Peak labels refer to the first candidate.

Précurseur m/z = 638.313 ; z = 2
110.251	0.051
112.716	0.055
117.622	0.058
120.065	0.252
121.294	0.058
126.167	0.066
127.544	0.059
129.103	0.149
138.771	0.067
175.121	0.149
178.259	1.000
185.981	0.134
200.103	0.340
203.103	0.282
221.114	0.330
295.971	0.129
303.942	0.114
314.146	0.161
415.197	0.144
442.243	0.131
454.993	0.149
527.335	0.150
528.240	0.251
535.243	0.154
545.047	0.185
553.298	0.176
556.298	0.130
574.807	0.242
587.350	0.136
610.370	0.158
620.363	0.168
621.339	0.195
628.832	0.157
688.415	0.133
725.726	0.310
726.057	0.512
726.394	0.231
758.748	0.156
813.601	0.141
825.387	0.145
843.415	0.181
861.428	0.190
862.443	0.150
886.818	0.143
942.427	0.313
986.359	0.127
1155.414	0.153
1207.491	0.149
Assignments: 120.065 -> y1, 221.114 -> y2, 861.428 -> y9, 200.103 -> b2, 314.146 -> b3, 415.197 -> b4, 942.427 -> b10, 203.103 -> y2-H2O, 843.415 -> y9-H2O, 528.240 -> PSGTNA internal
Proposed peptide: AQNTPSGTNALTT
Certainty: 0.99
Modifications: none | Formula: C51H86N16O22 | Calculated monoisotopic mass: 1274.6103 Da | Intensity explained: 27% | Backbone bonds with an ion: 6 of 12 | Precursor neutral mass: 1274.611 Da | Stretches of unproven order: A1-Q2, P5-A10

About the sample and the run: Biological source: Homo sapiens. Recorded for this sample: clinical group: acute myeloid leukemia; extract: HLA-bound peptides (immunoprecipitation). Proteolytic digestion was not part of the sample preparation. Fragmented by HCD.